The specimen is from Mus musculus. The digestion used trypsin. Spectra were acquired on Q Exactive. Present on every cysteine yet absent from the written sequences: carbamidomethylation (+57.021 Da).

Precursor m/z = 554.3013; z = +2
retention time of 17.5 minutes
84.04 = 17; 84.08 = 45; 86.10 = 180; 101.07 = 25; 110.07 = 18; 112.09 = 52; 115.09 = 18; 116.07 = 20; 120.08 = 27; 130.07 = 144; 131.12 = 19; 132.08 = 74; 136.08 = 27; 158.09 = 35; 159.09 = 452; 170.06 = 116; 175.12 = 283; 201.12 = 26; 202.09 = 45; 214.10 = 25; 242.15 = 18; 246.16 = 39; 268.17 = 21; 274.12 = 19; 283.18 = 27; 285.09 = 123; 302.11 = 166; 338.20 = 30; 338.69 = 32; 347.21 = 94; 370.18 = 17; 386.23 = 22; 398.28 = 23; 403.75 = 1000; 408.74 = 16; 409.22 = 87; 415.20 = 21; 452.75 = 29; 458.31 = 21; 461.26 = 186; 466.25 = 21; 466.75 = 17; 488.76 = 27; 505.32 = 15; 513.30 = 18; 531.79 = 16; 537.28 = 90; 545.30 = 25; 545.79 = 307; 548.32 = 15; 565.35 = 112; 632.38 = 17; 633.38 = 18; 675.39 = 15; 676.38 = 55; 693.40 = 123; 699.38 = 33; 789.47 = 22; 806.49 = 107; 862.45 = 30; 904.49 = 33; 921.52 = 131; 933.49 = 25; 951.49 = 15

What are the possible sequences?
WDIQK(me2)YAR 90%

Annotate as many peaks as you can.
403.75 (y6++), 159.09 (imm. W), 545.79 (precursor-NH3++), 175.12 (y1+), 461.26 (y7++), 86.10 (imm. L/I), 302.11 (b2+), 921.52 (y7+), 693.40 (y5+), 565.35 (y4+), 806.49 (y6+), 347.21 (y5++), 409.22 (y3+), 676.38 (y5-NH3+), 112.09 (imm. R-NH3), 246.16 (y2+), 158.09 (y1-NH3+), 904.49 (y7-NH3+), 699.38 (b5+), 338.69 (y5-NH3++), 862.45 (b6+), 452.75 (y7-NH3++), 136.08 (imm. Y), 283.18 (y4++), 101.07 (imm. Q), 545.30 (precursor-H2O++), 933.49 (b7+), 398.28 (int(IQK(me2))), 789.47 (y6-NH3+), 415.20 (b3+), 274.12 (a2+), 242.15 (int(IQ)), 513.30 (int(DIQK(me2))), 84.04 (imm. Q-NH3), 548.32 (y4-NH3+)